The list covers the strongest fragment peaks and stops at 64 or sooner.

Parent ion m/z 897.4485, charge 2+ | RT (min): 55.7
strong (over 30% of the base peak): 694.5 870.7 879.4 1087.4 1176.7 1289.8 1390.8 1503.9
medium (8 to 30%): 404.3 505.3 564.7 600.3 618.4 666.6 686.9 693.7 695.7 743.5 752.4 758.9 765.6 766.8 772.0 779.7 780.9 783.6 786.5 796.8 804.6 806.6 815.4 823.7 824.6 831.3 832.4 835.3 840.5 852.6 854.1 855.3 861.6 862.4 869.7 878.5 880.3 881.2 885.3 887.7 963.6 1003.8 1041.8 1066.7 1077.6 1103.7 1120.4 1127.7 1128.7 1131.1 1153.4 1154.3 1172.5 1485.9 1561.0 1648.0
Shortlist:
- GEGPEDLHELVLTLGSQ | near certain, 99%
PTMs: none | Formula: C77H124N20O29 | Monoisotopic mass: 1792.8843 Da | Intensity explained: 32% | Bond coverage: 8 of 16 | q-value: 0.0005 | From protein: Pyrimidine-nucleoside phosphorylase (pdp, P39142) | Taxon: Bacillus subtilis | Cleavage: one end was not made by the enzyme | Order taken from the database: G1-E2, G3-L10
Fragment assignments: 1176.7 b11, 1289.8 b12, 1390.8 b13, 1503.9 b14, 1077.6 b10, 824.6 b16(2+), 618.4 y6, 505.3 y5, 1485.9 b14-H2O, 1648.0 b16, 1561.0 b15, 404.3 y4, 804.6 y15(2+)

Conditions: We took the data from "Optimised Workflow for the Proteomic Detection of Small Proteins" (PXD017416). The sample is from Bacillus subtilis subsp. subtilis str. 168. Digestion enzyme: trypsin. MS2 fragmentation method: CID. Low-resolution MS/MS; allow 0.5 m/z on fragment masses.